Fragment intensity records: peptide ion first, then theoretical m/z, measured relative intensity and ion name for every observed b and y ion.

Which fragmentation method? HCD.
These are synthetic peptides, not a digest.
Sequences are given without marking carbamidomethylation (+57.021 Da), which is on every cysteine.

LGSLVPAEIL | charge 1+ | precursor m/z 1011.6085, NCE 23
371.23 2 b4
470.30 11 b5
542.32 100 y5
567.35 1 b6
638.39 4 b7
641.39 5 y6
767.43 13 b8
880.51 19 b9

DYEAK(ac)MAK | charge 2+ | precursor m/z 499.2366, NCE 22
147.11 7 y1
218.15 6 y2
279.10 38 b2
349.19 9 y3
360.19 3 y6^2
408.14 12 b3
441.72 8 y7^2
479.18 3 b4
519.30 12 y4
590.33 50 y5
649.28 3 b5
719.38 100 y6
780.32 3 b6
851.36 3 b7

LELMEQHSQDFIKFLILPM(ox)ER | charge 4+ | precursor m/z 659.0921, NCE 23
243.13 47 b2
274.63 5 y4^2
331.17 2 y5^2
356.22 7 b3
548.25 24 y4
581.84 2 y9^2
620.65 2 b15^3
630.67 2 y15^3
658.34 3 b16^3
661.33 8 y5
673.36 3 y16^3
679.81 2 b11^2
696.04 3 b17^3
711.91 2 y11^2
716.37 8 y17^3
760.05 27 y18^3
769.43 1 y12^2
774.42 8 y6
797.74 100 y19^3
800.40 1 b13^2
840.76 17 y20^3
873.93 2 b14^2
876.97 2 y14^2
887.50 3 y7
930.47 3 b15^2
945.50 2 y15^2
987.01 5 b16^2
1034.57 3 y8
1471.69 2 b12

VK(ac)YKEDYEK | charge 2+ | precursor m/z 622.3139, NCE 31
147.11 34 y1
270.18 54 b2
276.16 12 y2
433.24 10 b3
439.22 22 y3
487.73 2 y7^2
554.25 12 y4
572.78 69 y8^2
683.29 18 y5
690.38 4 b5
805.41 20 b6
811.38 25 y6
968.47 7 b7
974.45 100 y7
1097.52 13 b8
1144.55 9 y8

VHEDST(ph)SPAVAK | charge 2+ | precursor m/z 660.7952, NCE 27
147.11 11 y1
218.15 30 y2
237.13 100 b2
317.22 7 y3
366.18 29 b3
481.20 15 b4
485.31 20 y5
502.69 2 b9^2
552.22 1 b10^2
568.24 6 b5
572.34 30 y6
611.26 98 y11^2
749.25 2 b6
753.35 2 y7
836.28 6 b7
840.39 10 y8
955.41 25 y9
1004.37 11 b9
1084.46 65 y10
1103.44 20 b10
1174.48 9 b11

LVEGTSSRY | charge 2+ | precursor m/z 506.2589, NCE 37
182.08 2 y1
213.16 19 b2
338.18 2 y2
425.21 6 y3
512.25 11 y4
613.29 6 y5
670.32 46 y6
799.36 100 y7
898.43 13 y8

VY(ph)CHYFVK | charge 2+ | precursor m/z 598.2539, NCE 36
147.11 100 y1
246.18 49 y2
320.60 12 b4^2
343.11 61 b2
347.19 2 y5^2
393.25 32 y3
402.13 26 b5^2
427.20 8 y6^2
475.67 4 b6^2
503.14 27 b3
548.72 31 y7^2
556.31 37 y4
640.19 85 b4
693.37 24 y5
803.26 55 b5
853.40 28 y6
950.33 42 b6
1049.40 3 b7
1096.43 24 y7

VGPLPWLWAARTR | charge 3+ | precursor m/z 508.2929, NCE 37
157.10 3 b2
175.12 5 y1
254.15 4 b3
276.17 1 y2
380.71 2 y6^2
437.26 8 y7^2
503.30 2 y4
530.30 15 y8^2
574.34 4 y5
578.82 100 y9^2
635.36 9 y10^2
683.89 7 y11^2
712.40 18 y12^2
760.42 6 y6
873.51 4 y7
1059.58 1 y8
1156.64 2 y9

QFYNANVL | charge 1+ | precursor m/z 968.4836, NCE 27
276.13 75 b2
439.20 71 b3
553.24 39 b4
624.28 93 b5
738.32 68 b6
837.39 100 b7

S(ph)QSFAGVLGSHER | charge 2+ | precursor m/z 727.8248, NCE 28
175.12 10 y1
296.06 19 b2
304.16 9 y2
383.10 13 b3
427.73 3 y8^2
441.22 12 y3
463.25 3 y9^2
528.25 12 y4
530.16 4 b4
536.78 12 y10^2
580.30 25 y11^2
585.27 66 y5
644.33 6 y12^2
698.36 75 y6
797.43 20 y7
854.45 100 y8
925.48 92 y9
1072.55 51 y10
1159.59 24 y11